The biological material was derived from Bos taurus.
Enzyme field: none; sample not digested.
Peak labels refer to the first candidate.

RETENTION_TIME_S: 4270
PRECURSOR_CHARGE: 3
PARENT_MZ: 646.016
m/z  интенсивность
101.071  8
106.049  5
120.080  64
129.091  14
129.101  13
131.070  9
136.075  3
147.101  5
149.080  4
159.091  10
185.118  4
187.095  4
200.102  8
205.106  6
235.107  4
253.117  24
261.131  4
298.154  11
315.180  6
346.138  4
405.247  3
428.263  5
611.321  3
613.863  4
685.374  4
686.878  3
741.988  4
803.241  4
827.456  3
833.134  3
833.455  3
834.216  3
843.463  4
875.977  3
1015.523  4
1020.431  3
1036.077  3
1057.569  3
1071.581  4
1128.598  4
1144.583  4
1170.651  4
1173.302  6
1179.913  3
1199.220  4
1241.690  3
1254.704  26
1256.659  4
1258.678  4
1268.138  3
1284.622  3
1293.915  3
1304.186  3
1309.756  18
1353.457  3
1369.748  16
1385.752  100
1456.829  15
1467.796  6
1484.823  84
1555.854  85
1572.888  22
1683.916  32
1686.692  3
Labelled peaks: 106.049: y1 +S, 253.117: y2 +F, 315.180: b2 +WK, 428.263: b3 +L, 1254.704: b10, 1385.752: b11 +M, 1484.823: b12 +V, 1555.854: b13 +A, 1683.916: b14 +Q, 235.107: y2-H2O, 298.154: b2-NH3, 1467.796: b12-NH3, 833.455: b14-H2O 2+, 1456.829: a12, 200.102: AQ internal, 101.071: imm(Q), 120.080: imm(F), 159.091: imm(W)
Suggested sequence: WKLLTIDRDLMVAQFS
Confidence in the match: 0.99
PTMs: none; Molecular formula: C89H142N22O24S; Theoretical neutral mass: 1935.0288 Da; Matched intensity: 68%; Backbone bonds with an ion: 8 of 15; Organism: Bos taurus; Residues whose order the peaks leave open: W1-K2, L4-L10